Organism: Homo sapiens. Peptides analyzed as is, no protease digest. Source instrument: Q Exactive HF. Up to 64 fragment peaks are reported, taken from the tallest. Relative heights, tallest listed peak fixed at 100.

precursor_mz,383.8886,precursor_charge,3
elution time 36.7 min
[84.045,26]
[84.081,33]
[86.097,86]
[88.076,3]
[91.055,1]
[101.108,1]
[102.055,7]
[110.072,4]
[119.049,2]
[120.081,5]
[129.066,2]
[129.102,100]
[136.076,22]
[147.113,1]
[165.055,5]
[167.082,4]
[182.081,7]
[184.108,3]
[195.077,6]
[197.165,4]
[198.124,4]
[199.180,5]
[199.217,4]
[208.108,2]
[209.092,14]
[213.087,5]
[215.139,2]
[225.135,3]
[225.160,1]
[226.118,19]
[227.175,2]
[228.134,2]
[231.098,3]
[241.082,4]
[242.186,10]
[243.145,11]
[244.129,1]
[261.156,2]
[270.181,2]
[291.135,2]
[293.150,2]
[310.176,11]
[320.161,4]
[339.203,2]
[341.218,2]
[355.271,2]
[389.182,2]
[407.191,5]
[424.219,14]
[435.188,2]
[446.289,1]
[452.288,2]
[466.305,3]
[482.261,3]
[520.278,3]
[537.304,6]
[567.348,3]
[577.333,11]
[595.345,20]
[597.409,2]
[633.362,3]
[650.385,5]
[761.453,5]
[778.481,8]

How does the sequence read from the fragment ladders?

Since the precursor at m/z 383.8886 has charge 3+, its neutral mass is 1148.644 Da.

The y series goes from the C-terminus, and its starting value is water plus a proton (19.018):
y1 182.081: +163.063 = Y
y2 310.176: +128.095 = K
y3 424.219: +114.043 = N
y4 537.304: +113.085 = L/I
y5 650.385: +113.081 = L/I
y6 778.481: +128.096 = K
From the end of the y ladder to the whole peptide (MH+): 371.17 = a gap, not read here

The steps fix {371.17}KLLNKY, where a mass stands for residues that they leave open. I and L are not distinguished.

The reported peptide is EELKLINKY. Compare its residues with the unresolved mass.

EEL weighs 371.169, for the gap of 371.17.
Its calculated mass is 1148.644 Da, and the precursor gives 1148.644.

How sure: 99%
Marked peaks: 84.045 (immonium E-H2O) | 84.081 (immonium K-NH3) | 86.097 (immonium L/I) | 101.108 (immonium K) | 102.055 (a(1)) | 136.076 (immonium Y) | 182.081 (y(1)) | 231.098 (a(2)) | 241.082 (b(2)-H2O) | 293.150 (y(2)-NH3) | 310.176 (y(2)) | 341.218 (int. LIN) | 355.271 (int. LKL) | 407.191 (y(3)-NH3) | 424.219 (y(3)) | 446.289 (y(7)(2+)) | 482.261 (b(4)-H2O) | 520.278 (y(4)-NH3) | 537.304 (y(4)) | 595.345 (b(5)-H2O) | 633.362 (y(5)-NH3) | 650.385 (y(5)) | 761.453 (y(6)-NH3) | 778.481 (y(6))